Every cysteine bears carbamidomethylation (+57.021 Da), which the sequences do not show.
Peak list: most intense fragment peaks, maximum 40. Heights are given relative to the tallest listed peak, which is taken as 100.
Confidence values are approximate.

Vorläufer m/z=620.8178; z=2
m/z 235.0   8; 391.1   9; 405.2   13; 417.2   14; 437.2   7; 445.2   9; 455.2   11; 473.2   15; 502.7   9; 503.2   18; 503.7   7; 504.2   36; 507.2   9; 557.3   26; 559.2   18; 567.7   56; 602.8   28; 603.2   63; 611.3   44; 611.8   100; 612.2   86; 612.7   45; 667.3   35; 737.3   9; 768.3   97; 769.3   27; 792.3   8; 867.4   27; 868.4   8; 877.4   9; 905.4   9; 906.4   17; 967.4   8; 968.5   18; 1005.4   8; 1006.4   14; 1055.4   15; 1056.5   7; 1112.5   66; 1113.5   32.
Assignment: KGSTVTYSGGARG (near certain)
Theoretical neutral mass: 1239.6208 Da; Precursor mass error: +0.2 ppm; Share of listed intensity explained: 53%; Cleavages seen: 8 of 12; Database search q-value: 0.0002; Protein: Carboxysome shell protein (BAE27_10680, A0A1E7YL28); Species: Acidithiobacillus caldus; Precursor neutral mass: 1239.621 Da
What each peak is:
y5: 417.2
a5: 445.2
b5-H2O: 455.2
b5: 473.2
y6: 504.2
b6-NH3: 557.3
prec-H2O^2: 611.8
y7: 667.3
b7: 737.3
y8: 768.3
y8+i: 769.3
y9: 867.4
y9+i: 868.4
y10: 968.5
y11: 1055.4
y11+i: 1056.5
y12: 1112.5
y12+i: 1113.5

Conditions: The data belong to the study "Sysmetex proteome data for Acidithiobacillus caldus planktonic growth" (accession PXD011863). The sample was sourced from Acidithiobacillus caldus. Conditions of this sample: material: planktonic cells. Digested with trypsin. Recorded on LTQ Orbitrap Elite. MS2 resolution: low (0.5 m/z tolerance).